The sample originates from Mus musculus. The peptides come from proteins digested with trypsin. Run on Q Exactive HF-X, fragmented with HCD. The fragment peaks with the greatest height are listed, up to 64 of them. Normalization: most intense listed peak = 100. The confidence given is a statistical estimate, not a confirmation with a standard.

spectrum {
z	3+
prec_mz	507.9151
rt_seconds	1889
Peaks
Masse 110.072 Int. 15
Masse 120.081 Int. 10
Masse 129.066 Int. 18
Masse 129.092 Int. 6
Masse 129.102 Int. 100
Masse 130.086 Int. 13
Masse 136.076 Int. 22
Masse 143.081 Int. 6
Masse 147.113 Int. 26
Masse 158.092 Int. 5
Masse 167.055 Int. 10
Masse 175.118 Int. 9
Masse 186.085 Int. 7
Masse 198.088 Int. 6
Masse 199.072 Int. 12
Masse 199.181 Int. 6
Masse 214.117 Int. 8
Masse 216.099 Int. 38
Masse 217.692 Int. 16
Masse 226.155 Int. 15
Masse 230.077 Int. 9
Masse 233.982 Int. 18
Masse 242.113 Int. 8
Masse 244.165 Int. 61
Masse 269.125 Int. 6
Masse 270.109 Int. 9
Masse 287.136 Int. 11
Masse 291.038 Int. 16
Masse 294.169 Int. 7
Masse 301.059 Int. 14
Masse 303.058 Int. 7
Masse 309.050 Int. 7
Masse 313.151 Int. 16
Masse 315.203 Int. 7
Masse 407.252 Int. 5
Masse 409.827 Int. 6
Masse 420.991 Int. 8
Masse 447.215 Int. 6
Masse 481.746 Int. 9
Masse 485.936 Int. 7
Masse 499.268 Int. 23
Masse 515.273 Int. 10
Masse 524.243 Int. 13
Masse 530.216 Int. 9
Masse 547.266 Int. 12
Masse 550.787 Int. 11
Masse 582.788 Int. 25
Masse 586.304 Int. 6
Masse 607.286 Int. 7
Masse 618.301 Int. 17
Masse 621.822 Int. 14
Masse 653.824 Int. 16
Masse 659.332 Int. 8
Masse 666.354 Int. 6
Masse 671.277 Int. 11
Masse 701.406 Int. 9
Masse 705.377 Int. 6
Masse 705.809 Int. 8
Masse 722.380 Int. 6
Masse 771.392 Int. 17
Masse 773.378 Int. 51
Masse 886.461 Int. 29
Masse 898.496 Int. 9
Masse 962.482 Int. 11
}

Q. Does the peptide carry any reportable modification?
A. Yes. Present: oxidation on M8.

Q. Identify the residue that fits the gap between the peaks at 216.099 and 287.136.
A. Taking the difference yields 71.037, in agreement with alanine (A), residue mass 71.037.

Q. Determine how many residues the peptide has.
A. 14 residues long.

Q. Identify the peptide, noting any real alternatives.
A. TNAAAMNM[+15.9949]GRPFPK
ID confidence: high
Next best: -

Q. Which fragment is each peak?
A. 120.08 [F immonium], 129.10 [y1-H2O], 130.09 [y1-NH3], 147.11 [y1], 198.09 [b2-H2O], 199.07 [b2-NH3], 214.12 [internal-AAA], 216.10 [b2], 226.16 [y2-H2O], 244.17 [y2], 269.13 [b3-H2O], 270.11 [b3-NH3], 287.14 [b3], 481.75 [y8++], 547.27 [y9++], 550.79 [y10-CH4SO++], 582.79 [y10++], 586.30 [y11-CH4SO++], 618.30 [y11++], 621.82 [y12-CH4SO++], 653.82 [y12++], 701.41 [y6], 962.48 [y8]
Likely co-fragmented peptide: KLNESQAPK (2+, m/z 507.78): 315.20 [y3], 659.33 [y6], 773.38 [y7], 886.46 [y8]